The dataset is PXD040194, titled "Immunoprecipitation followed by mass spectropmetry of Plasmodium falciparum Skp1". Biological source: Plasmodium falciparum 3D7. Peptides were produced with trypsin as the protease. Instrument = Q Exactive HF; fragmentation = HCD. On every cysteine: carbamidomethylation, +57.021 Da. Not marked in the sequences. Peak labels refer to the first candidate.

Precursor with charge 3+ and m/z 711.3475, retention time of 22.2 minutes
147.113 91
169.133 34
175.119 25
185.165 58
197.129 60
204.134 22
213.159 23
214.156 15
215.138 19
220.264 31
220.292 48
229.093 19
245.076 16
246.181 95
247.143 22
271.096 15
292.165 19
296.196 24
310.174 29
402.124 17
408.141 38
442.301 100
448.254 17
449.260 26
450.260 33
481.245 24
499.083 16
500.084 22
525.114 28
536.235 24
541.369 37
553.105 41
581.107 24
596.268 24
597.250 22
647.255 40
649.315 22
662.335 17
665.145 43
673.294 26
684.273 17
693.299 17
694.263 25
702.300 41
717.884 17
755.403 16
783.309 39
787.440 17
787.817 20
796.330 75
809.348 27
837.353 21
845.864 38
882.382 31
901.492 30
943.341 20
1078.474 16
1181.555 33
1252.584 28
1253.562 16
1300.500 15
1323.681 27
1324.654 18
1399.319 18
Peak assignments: {"147.113": "y1", "246.181": "y2", "442.301": "y4", "541.369": "y5", "787.440": "y7", "1323.681": "y12", "662.335": "y12(2+)", "292.165": "b2", "536.235": "b4", "649.315": "b5", "809.348": "b6", "673.294": "b11(2+)", "796.330": "b13(2+)", "845.864": "b14(2+)", "787.817": "b13-17(2+)", "837.353": "b14-17(2+)", "296.196": "int VPV", "408.141": "int YED"}
Assignment: KYEDICPTSHNMDVPVVK (high, 99%)
PTMs: only the fixed ones
Monoisotopic mass: 2131.0078 Da
Mass error: +6.0 ppm
Intensity explained: 37%
Backbone bonds with an ion: 9 of 17
Protein's organism: Plasmodium falciparum
Order not fixed by the main ion series: K1-Y2, E3-D4, P7-N11, M12-D13, P15-V16